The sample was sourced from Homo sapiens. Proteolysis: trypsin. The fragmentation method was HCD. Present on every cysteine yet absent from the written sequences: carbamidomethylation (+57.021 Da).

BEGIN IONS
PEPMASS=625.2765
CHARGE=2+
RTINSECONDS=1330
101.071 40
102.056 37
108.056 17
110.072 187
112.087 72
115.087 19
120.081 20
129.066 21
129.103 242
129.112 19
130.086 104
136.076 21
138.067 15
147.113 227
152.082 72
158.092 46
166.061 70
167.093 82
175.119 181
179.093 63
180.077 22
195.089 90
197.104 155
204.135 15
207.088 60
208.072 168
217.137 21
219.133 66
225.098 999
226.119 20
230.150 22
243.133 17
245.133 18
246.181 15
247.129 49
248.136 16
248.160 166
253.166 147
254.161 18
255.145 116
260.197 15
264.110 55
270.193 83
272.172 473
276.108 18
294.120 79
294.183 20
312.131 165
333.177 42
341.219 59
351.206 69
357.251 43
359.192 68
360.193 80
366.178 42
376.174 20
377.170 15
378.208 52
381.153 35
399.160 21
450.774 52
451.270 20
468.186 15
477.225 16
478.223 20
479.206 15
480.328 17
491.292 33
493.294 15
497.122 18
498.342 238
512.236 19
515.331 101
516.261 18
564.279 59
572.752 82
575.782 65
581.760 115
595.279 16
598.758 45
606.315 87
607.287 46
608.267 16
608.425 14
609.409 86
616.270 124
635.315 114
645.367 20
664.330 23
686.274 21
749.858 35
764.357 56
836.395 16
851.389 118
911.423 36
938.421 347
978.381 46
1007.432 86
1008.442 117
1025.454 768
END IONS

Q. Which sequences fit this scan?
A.
1. SHSSSEAYEPR | firm

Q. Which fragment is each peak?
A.
- 102.06: immonium E
- 110.07: immonium H
- 112.09: immonium R-17
- 129.11: immonium R
- 136.08: immonium Y
- 158.09: y1-17
- 175.12: y1
- 197.10: a2
- 207.09: b2-18
- 225.10: b2
- 254.16: y2-18
- 255.15: y2-17
- 272.17: y2
- 294.12: b3-18
- 312.13: b3
- 381.15: b4-18
- 399.16: b4
- 468.19: b5-18
- 564.28: y4
- 572.75: y10-18^2
- 581.76: y10^2
- 616.27: parent-18^2
- 635.32: y5
- 686.27: b7
- 764.36: y6
- 851.39: y7
- 938.42: y8
- 978.38: b9
- 1025.45: y9